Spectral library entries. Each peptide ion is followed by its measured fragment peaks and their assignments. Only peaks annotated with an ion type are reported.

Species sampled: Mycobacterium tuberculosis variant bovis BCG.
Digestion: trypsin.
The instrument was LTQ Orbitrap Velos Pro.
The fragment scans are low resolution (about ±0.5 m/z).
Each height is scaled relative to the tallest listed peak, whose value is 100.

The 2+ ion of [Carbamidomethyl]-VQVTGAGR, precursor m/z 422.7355
129.1  9.0 <a1>
257.1  2.6 <a2>
285.1  45.8 <b2>
360.2  10.3 <y4>
361.3  1.5 <y4 13C>
384.3  22.9 <b3>
385.3  2.6 <b3 13C>
461.3  40.7 <y5>
462.3  5.5 <y5 13C>
485.3  6.6 <b4>
486.4  1.0 <b4 13C>
560.4  100.0 <y6>
561.3  19.7 <y6 13C>
688.4  7.7 <y7>
689.5  1.8 <y7 13C>
Certainty: highly likely, 90%

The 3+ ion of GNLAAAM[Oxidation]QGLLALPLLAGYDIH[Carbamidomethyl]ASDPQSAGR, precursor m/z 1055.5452
615.3  57.9 <y6>
616.3  22.6 <y6 13C>
730.4  7.4 <y7>
817.4  10.5 <y8>
818.3  6.4 <y8 13C>
888.6  12.1 <y9>
890.1  11.1 <y25^3+>
926.5  16.2 <b10-17>
963.2  100.0 <y18^2+>
1019.8  81.7 <y19^2+>
1039.6  18.6 <b11-17>
1082.7  16.2 <y10>
1110.7  7.5 <b12-17>
1111.9  67.3 <y21^2+>
1127.6  14.8 <b12>
1128.6  6.7 <b12 13C>
1168.3  29.7 <y22^2+>
1195.6  8.1 <y11>
1196.8  69.7 <y23^2+>
1261.0  49.8 <y24^2+>
1310.6  9.9 <y12>
1334.5  57.2 <y25^2+>
1370.1  66.1 <y26^2+>
1405.4  55.9 <y27^2+>
1441.1  13.1 <y28^2+>
Certainty: highly likely, 85%